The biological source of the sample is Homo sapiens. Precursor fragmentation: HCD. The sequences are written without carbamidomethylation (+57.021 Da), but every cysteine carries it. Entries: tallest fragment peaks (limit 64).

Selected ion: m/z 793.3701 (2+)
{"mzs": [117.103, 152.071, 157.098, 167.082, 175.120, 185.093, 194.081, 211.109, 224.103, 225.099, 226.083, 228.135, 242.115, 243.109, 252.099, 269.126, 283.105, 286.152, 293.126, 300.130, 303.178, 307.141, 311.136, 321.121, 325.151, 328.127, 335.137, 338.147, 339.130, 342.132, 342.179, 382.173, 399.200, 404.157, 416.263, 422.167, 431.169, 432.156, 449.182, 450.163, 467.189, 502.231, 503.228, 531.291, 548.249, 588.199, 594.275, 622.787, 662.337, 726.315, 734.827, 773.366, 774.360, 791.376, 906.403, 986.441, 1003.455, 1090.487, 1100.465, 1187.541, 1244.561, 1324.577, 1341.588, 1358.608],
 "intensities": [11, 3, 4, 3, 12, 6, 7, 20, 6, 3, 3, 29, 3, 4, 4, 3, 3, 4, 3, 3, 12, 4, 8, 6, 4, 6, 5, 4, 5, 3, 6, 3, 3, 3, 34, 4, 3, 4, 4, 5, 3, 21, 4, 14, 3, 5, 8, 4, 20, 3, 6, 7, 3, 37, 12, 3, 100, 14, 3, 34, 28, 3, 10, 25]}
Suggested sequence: VQNGPSPDEMDIQR
Reliability: near certain, 99%
Elemental formula: C64H104N20O25S; Backbone bonds with an ion: 12 of 13; Observed mass: 1584.726 Da
Peak identities:
- int(PS-CO), 157.098
- int(PS-H2O), 167.082
- y1, 175.120
- int(PS), 185.093
- b2-NH3, 211.109
- int(GPS-H2O), 224.103
- b2, 228.135
- int(GPS), 242.115
- int(QN), 243.109
- int(NGP), 269.126
- y2-NH3, 286.152
- int(QNG), 300.130
- y2, 303.178
- b3-NH3, 325.151
- int(PDE), 342.132
- b3, 342.179
- b4-NH3, 382.173
- b4, 399.200
- y3, 416.263
- y8 2+, 502.231
- y4, 531.291
- int(PDEMD), 588.199
- y10 2+, 594.275
- y11 2+, 622.787
- y5, 662.337
- y13-H2O 2+, 734.827
- y6-H2O, 773.366
- y6, 791.376
- y7, 906.403
- y8, 1003.455
- y9, 1090.487
- y10, 1187.541
- y11, 1244.561
- y12-NH3, 1341.588
- y12, 1358.608